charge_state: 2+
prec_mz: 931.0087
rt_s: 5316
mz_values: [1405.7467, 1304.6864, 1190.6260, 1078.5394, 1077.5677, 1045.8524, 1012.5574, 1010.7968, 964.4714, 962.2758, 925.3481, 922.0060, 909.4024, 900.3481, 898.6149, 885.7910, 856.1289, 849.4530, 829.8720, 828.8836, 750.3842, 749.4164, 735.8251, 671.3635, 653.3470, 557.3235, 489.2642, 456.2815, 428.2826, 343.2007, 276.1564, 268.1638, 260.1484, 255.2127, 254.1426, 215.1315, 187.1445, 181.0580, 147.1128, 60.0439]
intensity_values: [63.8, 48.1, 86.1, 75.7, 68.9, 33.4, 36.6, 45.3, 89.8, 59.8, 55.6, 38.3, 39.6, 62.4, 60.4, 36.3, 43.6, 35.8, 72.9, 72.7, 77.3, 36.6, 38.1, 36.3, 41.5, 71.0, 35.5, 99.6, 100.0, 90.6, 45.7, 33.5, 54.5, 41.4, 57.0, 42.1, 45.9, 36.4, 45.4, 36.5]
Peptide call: ITAGITNLLDVNFNVEK [0.99]
Error: +1.9 ppm
Backbone bonds with an ion: 11 of 16
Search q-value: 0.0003
Measured neutral mass: 1860.003 Da
Peak assignments:
ion	m/z
y1	147.1128
a2	187.1445
b3-18	268.1638
y2	276.1564
b4	343.2007
b5	456.2815
y4	489.2642
b6	557.3235
b7	671.3635
y6	750.3842
y7	849.4530
precursor-18^2	922.0060
y8	964.4714
b10	1012.5574
y9	1077.5677
y10	1190.6260
y11	1304.6864
y12	1405.7467

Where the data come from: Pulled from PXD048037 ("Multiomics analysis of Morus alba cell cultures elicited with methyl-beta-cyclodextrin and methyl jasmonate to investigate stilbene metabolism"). Source organism: Morus alba. Sample details: material: suspension culture cells; extract: total protein, phenol extraction, tryptic digest; treatment: control (unelicited); time: 72 h. Protein digestion was performed with trypsin. The measurements used 6550 iFunnel Q-TOF LC/MS as the mass spectrometer and CID for fragmentation.